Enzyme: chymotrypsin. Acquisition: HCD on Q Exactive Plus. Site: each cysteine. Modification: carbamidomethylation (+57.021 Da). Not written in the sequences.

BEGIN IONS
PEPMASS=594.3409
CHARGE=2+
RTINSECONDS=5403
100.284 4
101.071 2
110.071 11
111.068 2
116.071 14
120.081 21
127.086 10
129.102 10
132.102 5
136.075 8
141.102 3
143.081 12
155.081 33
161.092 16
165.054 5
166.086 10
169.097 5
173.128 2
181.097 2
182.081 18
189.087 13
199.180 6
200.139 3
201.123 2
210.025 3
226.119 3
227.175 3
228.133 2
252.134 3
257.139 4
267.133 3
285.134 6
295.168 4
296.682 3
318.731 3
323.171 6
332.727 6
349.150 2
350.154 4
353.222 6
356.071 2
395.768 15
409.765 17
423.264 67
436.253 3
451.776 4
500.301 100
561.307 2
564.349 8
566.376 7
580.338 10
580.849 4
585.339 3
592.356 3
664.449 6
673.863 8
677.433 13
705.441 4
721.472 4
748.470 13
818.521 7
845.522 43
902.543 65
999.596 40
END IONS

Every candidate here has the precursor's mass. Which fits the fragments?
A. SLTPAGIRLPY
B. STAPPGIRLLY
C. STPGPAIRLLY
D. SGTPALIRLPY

It is C, STPGPAIRLLY. b and y ions that find a matching peak: 2 for A, 7 for B, 12 for C and 3 for D.

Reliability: very high
Marked peaks: y1 (182.081); y2 (295.168); y4 (564.349); y5 (677.433); y6 (748.470); y7 (845.522); y7 2+ (423.264); y8 (902.543); y8 2+ (451.776); y9 (999.596); y9 2+ (500.301); b2 (189.087); a2 (161.092); parent-H2O 2+ (585.339); int PG-CO (127.086); int PA-CO (141.102); int PG (155.081); int PA (169.097); int LL-CO (199.180); int GPA (226.119); int LL (227.175); int PGP (252.134); int PGPA (323.171); int PGPAI (436.253); int PGPAIR (592.356); int PAIRLL (664.449); imm(Y) (136.075)